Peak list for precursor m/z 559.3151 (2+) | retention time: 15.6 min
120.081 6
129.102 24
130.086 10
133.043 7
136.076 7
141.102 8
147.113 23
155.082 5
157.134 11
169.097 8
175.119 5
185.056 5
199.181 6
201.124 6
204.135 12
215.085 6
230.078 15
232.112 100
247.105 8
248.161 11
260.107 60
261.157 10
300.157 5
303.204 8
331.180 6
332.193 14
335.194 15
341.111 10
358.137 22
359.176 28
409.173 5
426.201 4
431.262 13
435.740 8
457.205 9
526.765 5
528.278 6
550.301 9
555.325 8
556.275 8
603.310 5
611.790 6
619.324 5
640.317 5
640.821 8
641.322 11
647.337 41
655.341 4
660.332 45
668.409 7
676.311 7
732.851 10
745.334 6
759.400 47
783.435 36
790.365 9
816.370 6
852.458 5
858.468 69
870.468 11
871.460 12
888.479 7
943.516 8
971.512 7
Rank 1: RLE[Carbamidomethyl]VLDSTK, probability 0.50; alternatively [Carbamidomethyl]-RLEVLDSTK, probability 0.10
Too few site-determining ions to place the modification firmly.
Precursor neutral mass: 1116.616 Da
Peak identities (best match):
  129.102 y1-H2O
  130.086 y1-NH3
  147.113 y1
  248.161 y2
  335.194 y3
  435.740 b7²⁺
  555.325 b4
  668.409 b5
  783.435 b6
  852.458 b7-H2O
  870.468 b7
  943.516 y8-H2O
  971.512 b8

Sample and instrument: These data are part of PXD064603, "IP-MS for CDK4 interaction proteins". The sample derives from Homo sapiens. Sample details: strain: HEK-293T; material: cells; genotype: Flag empty vector; treatment: anti-Flag immunoprecipitation; time: 48 h after transfection; extract: Flag M2-agarose pull-down, SDS-PAGE. Protein digestion was performed with trypsin. Fragment spectra were generated by HCD and measured on Orbitrap Fusion Lumos.